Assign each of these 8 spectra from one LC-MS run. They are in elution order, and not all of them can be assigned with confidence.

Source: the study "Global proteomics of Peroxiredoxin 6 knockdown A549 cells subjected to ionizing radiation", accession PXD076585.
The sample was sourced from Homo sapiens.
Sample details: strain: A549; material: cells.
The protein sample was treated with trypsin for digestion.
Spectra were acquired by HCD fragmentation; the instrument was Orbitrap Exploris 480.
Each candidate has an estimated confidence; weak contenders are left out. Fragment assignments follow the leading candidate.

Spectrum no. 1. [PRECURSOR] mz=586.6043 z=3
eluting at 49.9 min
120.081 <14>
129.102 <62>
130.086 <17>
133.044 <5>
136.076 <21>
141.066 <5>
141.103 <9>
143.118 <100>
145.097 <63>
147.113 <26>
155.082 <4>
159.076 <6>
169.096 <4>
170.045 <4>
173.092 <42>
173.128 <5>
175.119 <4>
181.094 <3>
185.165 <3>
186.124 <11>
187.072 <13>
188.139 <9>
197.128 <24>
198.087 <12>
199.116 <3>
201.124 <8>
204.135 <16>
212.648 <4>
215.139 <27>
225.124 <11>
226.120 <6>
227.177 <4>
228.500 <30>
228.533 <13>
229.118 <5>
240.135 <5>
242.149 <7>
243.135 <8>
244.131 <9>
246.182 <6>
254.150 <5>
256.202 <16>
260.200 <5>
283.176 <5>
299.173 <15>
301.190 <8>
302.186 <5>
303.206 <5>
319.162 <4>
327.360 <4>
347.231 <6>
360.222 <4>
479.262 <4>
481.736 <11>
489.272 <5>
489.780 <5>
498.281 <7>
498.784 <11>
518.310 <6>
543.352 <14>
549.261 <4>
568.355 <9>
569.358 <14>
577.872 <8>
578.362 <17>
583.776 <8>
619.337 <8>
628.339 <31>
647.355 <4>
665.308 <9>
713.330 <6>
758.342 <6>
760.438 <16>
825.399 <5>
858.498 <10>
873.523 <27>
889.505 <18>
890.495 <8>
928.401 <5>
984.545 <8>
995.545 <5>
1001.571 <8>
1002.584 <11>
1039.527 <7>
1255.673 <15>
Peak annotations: y1 +K 147.11; y2 +V 246.18; y6 825.40; y7(2+) +H 481.74; y9(2+) +GF 583.78; y10(2+) +Y 665.31; y12(2+) +GE 758.34; b2 +EL 243.14; y1-H2O 129.10; y1-NH3 130.09; b2-H2O 225.12; a2 215.14; immonium F 120.08; immonium Y 136.08
Sequence: ELGEYGFHEYTE(+57.02)VK [very low] or ELGEYGFHE(+57.02)YTEVK [very low]

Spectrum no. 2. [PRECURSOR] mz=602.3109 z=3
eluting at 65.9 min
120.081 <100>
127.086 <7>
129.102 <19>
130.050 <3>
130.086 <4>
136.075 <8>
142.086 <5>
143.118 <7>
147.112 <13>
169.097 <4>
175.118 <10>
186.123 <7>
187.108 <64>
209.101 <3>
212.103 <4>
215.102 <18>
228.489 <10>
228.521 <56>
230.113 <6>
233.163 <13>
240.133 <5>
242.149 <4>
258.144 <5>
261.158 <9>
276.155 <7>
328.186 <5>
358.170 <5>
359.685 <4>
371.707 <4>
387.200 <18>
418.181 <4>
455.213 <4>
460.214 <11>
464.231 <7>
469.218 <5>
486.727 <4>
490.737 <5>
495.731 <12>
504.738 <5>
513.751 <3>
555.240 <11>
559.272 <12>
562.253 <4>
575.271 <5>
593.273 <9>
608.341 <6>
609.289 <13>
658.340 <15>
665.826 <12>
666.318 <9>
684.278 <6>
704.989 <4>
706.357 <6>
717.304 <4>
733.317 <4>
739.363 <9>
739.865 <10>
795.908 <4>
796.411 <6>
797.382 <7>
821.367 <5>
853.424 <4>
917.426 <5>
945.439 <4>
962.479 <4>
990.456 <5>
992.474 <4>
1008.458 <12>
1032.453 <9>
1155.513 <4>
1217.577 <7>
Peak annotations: y1 +K 147.11; y2 +E 276.16; y6 658.34; y8 +C(+57.02)V 917.43; y9 +D 1032.45; y10 +K(+57.02) 1217.58; y10(2+) 609.29; y11(2+) +L 665.83; y12(2+) +F 739.36; y13(2+) +L 795.91; b2 +DV 215.10; b3 +L 328.19; y1-H2O 129.10; y1-NH3 130.09; y2-H2O 258.14; a2 187.11; internal LF-CO 233.16; internal LF 261.16; internal PEVE 455.21; immonium F 120.08; y12(2+) 13C 739.87; y13(2+) 13C 796.41
Sequence: DVLFLK(+57.02)DC(+57.02)VGPEVEK [moderate]

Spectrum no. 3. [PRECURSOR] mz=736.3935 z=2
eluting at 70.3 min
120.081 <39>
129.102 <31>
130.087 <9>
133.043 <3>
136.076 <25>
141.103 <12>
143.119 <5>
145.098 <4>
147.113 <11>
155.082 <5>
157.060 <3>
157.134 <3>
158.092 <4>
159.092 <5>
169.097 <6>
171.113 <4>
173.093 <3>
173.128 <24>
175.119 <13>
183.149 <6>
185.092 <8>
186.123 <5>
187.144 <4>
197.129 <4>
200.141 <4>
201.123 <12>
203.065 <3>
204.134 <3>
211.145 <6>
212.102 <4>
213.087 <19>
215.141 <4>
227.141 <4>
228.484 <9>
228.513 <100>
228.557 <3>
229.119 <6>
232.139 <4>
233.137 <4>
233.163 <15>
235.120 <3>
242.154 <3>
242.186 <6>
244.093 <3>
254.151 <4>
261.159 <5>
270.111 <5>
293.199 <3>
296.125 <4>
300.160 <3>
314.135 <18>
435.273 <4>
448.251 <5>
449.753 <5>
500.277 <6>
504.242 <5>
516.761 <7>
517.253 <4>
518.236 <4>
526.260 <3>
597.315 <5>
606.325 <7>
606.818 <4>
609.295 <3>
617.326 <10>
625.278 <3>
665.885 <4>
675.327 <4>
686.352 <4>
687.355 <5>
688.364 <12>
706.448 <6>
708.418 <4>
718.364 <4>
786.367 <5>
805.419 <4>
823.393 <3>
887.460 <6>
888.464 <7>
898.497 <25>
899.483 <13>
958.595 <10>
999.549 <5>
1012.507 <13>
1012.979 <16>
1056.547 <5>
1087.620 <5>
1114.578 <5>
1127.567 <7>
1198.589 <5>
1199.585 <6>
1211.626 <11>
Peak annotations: y1 +K 147.11; y4 +D(+57.02)AN 504.24; y5 +L 617.33; y6 +A 688.36; y8 +PL 898.50; y8(2+) 449.75; y9 +T 999.55; y9(2+) 500.28; y10 +D 1114.58; y11(2+) +P 606.33; b2 +LF 261.16; b11 1211.63; y1-H2O 129.10; y1-NH3 130.09; y11-H2O(2+) 597.32; a2 233.16; internal PDT-H2O 296.13; internal PDT 314.14; immonium F 120.08
Sequence: LFPDTPLALD(+57.02)ANK [moderate]

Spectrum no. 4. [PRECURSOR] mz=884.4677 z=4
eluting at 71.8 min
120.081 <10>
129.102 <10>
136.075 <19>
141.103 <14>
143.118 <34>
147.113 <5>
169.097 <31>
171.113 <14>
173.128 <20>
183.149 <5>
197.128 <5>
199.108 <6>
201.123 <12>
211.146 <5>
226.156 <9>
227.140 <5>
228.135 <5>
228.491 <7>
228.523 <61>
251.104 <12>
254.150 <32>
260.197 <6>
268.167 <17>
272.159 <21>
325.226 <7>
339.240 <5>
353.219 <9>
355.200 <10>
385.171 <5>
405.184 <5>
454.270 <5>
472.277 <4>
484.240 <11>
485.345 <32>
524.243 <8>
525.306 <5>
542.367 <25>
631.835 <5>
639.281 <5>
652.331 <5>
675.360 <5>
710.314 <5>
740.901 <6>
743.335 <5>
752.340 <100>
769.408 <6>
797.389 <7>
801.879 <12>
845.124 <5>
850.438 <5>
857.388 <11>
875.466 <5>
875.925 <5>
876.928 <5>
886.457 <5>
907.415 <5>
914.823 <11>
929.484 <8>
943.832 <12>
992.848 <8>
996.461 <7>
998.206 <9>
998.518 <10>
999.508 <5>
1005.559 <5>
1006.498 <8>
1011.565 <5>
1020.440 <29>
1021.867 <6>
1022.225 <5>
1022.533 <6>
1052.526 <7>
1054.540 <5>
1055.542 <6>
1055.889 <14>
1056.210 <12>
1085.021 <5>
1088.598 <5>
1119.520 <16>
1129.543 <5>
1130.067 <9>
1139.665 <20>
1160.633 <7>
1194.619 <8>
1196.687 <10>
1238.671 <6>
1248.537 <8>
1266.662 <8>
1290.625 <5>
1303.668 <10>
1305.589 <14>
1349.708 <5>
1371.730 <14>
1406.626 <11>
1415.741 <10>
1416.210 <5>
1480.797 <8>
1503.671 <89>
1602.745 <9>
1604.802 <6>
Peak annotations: y1 +K 147.11; y2 +I 260.20; y4 +PK 485.35; y10 1139.67; y13 +PED 1480.80; y13(2+) 740.90; y18(2+) 1088.60; y20(2+) +PD 1194.62; y22(2+) +GS 1266.66; y24(2+) +PL 1371.73; y24(3+) 914.82; y25(3+) +S 943.83; y27(3+) +AY 1021.87; y28(3+) +T 1055.54; b2 +GI 171.11; b3 +T 272.16; b5 +VT 472.28; b24(2+) 1290.63; y1-H2O 129.10; b3-H2O 254.15; b4-H2O 353.22; b5-H2O 454.27; b6-H2O 525.31; a2 143.12; internal PLG 268.17; internal PKI 339.24; internal SPLG 355.20; immonium Y 136.08
Sequence: GITVTAYSPLGSPDRPWAK(+57.02)PEDPSLLEDPKIK [very low]

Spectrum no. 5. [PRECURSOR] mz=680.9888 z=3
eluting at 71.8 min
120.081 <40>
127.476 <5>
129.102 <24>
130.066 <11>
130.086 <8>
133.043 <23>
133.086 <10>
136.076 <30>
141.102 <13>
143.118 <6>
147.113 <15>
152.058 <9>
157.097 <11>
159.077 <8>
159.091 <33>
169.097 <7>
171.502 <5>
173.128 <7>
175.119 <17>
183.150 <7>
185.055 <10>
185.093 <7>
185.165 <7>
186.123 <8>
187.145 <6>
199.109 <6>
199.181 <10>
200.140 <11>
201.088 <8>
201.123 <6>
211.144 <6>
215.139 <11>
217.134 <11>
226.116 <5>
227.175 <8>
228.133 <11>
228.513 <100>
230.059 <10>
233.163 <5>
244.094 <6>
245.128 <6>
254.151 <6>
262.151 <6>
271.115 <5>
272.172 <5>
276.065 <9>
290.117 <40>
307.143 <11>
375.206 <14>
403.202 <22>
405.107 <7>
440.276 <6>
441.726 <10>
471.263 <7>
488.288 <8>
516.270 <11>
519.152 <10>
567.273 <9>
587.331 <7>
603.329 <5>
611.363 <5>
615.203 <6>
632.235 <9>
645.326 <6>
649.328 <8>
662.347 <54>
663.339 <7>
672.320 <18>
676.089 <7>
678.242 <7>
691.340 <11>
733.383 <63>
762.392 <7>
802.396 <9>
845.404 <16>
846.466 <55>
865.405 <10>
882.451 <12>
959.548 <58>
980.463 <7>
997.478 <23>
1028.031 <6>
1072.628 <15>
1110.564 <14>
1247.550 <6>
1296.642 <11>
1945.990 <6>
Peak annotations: y1 +K 147.11; y2 +C(+57.02) 307.14; y6 882.45; y6(2+) 441.73; y7 +D 997.48; y8 +L 1110.56; y9 +W 1296.64; b2 +C(+57.02)D 276.07; b3 +E 405.11; b4 +N 519.15; b5 +I 632.24; y1-H2O 129.10; y1-NH3 130.09; y2-NH3 290.12; y3-NH3 403.20; b5-NH3 615.20; a1 133.04; immonium Y 136.08; immonium W 159.09
Sequence: C(+57.02)DENILWLDYK(+57.02)NIC(+57.02)K [moderate]

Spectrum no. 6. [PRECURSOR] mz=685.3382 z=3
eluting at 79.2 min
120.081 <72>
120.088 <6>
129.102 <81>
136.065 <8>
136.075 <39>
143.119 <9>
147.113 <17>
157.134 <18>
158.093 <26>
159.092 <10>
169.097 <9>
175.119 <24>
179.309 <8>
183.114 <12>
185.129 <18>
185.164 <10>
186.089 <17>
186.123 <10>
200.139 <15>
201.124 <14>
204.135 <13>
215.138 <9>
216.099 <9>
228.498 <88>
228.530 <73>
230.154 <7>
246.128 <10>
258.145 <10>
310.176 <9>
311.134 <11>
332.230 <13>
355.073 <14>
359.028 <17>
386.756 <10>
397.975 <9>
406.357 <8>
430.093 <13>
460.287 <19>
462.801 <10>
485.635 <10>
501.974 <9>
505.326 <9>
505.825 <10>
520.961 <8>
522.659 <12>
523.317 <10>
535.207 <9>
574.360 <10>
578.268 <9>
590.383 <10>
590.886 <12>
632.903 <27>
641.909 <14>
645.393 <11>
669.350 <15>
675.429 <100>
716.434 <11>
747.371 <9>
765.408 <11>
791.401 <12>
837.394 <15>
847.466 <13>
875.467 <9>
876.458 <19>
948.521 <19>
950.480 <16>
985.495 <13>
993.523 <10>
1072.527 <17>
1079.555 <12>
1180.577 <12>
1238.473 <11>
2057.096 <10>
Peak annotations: y1 +K 147.11; y2 +K(+57.02) 332.23; y4 +EI 574.36; y5 +A 645.39; y6 +A 716.43; y7 +M 847.47; y8 +T 948.52; y9 +M 1079.56; b2 +NA 186.09; y1-H2O 129.10; a2 158.09; immonium F 120.08
Sequence: NATNVEQAFMTMAAEIK(+57.02)K [moderate]

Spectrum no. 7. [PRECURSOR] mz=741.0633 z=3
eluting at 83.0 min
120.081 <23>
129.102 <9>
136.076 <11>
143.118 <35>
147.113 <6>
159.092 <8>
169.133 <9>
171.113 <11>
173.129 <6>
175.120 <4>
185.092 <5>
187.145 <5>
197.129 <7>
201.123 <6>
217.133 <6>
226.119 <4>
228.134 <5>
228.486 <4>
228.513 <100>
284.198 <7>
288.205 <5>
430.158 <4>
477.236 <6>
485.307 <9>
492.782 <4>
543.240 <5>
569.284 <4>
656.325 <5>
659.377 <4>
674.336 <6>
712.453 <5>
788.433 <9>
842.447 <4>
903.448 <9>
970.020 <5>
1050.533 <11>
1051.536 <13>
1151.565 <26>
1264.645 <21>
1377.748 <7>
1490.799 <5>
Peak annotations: y1 +K 147.11; y5 659.38; y6 +E 788.43; y7 +D 903.45; y8 +F 1050.53; y9 +T 1151.57; y10 +L 1264.65; y11 +L 1377.75; y12 +L 1490.80; b2 +GI 171.11; b3 +L 284.20; y1-H2O 129.10; a2 143.12; internal LTFD 477.24; immonium F 120.08; y8 13C 1051.54
Sequence: GILSGTSDLLLTFDEAE(+57.02)VRK [low] or GILSGTSDLLLTFDE(+57.02)AEVRK [very low]

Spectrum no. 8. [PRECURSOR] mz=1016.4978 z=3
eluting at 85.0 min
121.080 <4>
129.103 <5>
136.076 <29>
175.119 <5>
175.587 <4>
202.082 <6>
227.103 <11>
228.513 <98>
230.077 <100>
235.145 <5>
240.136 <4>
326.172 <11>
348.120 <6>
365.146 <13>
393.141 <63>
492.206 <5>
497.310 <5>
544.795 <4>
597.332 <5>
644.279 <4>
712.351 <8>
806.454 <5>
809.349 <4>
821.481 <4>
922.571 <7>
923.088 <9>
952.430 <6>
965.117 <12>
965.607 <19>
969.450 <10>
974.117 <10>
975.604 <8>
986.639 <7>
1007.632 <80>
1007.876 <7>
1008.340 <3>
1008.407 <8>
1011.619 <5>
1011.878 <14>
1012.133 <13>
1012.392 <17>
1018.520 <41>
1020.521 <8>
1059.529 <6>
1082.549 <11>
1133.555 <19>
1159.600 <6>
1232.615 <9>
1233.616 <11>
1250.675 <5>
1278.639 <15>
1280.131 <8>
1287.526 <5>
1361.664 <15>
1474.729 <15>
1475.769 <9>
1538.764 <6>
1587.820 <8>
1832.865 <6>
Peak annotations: y6 806.45; y8 +PD 1018.52; y9 +D 1133.56; y10 +V 1232.62; y11 +E 1361.66; y12 +I 1474.73; y13 +I 1587.82; y22(2+) 1278.64; b2 +DN 230.08; b3 +Y 393.14; b4 +V 492.21; y1-H2O 129.10; a2 202.08; a3 365.15; internal PE 227.10; internal VPE 326.17; immonium Y 136.08; y10 13C 1233.62
Sequence: DNYVPEVSALDQEIIEVDPDTKEM(+57.02)LK [very low] or DNYVPEVSALDQEIIEVDPDTK(+57.02)EMLK [very low] or DNYVPEVSALDQEIIEVDPDTKE(+57.02)MLK [very low]